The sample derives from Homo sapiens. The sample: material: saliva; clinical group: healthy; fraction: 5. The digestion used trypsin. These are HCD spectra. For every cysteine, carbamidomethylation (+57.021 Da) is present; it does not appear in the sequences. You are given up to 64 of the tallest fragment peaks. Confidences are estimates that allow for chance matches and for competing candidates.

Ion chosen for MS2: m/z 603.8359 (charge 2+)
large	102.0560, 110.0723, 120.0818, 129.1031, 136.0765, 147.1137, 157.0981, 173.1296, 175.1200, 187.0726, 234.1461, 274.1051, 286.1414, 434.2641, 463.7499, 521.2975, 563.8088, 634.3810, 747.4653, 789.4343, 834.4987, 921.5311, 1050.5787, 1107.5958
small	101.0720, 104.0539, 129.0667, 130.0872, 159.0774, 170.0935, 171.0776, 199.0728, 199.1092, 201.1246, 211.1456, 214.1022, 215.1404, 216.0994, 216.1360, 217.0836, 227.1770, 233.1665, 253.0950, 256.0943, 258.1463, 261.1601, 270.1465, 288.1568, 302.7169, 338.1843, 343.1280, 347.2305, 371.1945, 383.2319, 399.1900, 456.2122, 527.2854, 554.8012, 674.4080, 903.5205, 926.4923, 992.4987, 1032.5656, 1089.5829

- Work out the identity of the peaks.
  {"y_11": 1107.60, "y_9": 921.53, "y_6": 634.38, "y_5": 521.30, "b_2": 157.10, "y_8": 834.50, "a_2": 129.10, "y_7": 747.47, "y_2": 234.15, "int. GQ(+0.98)": 187.07, "y_10": 1050.58, "b_3": 286.14, "int. SL-CO": 173.13, "y_4": 434.26, "y_1": 147.11, "int. GQ(+0.98)S": 274.11, "int. Q(+0.98)S": 217.08, "y_1-NH3": 130.09, "y_3": 347.23, "y_11-H2O": 1089.58, "int. SL": 201.12, "a_3": 258.15, "int. SSL-H2O": 270.15, "int. Q(+0.98)S-H2O": 199.07, "int. GQ(+0.98)-CO": 159.08, "y_9-H2O": 903.52, "int. LL": 227.18, "int. GQ(+0.98)S-H2O": 256.09, "y_10-H2O": 1032.57, "y_2-H2O": 216.14, "int. SSL": 288.16}

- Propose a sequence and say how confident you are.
  VGQ(+0.98)SSLLSSLSK (prob. 99%)

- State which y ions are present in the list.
  y1, y2, y3, y4, y5, y6, y7, y8, y9, y10 and y11.

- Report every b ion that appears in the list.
  b2 and b3.

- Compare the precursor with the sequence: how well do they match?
  Expected m/z 603.8324; deviation +5.7 ppm.

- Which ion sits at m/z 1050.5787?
  The m/z 1050.5787 peak is y_10, meaning the last 10 residues (QSSLLSSLSK), charge 1+.